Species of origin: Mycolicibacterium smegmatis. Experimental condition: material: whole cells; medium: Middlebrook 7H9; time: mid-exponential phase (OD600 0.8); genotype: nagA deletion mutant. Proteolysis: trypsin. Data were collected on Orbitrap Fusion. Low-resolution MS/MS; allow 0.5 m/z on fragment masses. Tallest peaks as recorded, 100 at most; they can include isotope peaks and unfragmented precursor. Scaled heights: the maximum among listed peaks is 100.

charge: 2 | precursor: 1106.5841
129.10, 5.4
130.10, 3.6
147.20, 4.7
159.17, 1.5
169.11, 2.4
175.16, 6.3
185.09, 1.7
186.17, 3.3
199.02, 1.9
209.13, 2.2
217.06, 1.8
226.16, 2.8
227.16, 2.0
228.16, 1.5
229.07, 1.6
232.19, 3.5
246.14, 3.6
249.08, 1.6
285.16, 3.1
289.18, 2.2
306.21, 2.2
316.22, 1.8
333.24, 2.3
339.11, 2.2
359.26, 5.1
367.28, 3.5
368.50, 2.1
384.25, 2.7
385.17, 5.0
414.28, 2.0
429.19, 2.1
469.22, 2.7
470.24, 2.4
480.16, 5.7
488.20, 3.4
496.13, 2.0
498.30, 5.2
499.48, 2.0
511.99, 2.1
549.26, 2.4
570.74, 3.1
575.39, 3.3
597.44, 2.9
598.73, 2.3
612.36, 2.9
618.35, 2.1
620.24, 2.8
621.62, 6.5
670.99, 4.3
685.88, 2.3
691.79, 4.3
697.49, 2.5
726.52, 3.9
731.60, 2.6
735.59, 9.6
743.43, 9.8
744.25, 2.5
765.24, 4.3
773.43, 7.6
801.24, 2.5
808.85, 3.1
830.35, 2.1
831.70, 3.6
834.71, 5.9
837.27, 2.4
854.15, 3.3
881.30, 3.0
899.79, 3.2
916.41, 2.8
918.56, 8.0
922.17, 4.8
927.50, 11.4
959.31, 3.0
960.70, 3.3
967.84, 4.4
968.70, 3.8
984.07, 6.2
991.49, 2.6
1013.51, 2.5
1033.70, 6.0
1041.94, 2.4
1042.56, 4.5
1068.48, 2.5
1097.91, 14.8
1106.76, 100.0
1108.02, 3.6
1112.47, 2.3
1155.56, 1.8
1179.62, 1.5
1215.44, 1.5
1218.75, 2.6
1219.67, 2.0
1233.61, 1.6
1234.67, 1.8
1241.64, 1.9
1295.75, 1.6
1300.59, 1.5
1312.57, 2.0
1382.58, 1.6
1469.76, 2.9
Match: EGHRPPVPIEEVEPASEIVK (prob. 99%)
Modified residues: none; Chemical formula: C98H158N26O32; Calculated mass: 2211.1535 Da; Precursor mass error: +0.0 ppm; Observed mass: 2211.154 Da; Order not shown by the fragments: H3-R4, P5-V7, P8-E11, V12-E13, P14-A15
What each peak is: 129.10 -> y1-H2O, 147.20 -> y1, 159.17 -> a2, 169.11 -> b2-H2O, 246.14 -> y2, 306.21 -> b3-H2O, 359.26 -> y3, 480.16 -> b4, 488.20 -> y4, 549.26 -> a5, 575.39 -> y5, 735.59 -> b13++, 743.43 -> y7, 744.25 -> y7 13C, 773.43 -> b7, 927.50 -> b17++, 984.07 -> b18++, 1013.51 -> y18++, 1033.70 -> b19++, 1042.56 -> y19++, 1097.91 -> p-H2O++, 1241.64 -> b11, 1469.76 -> b13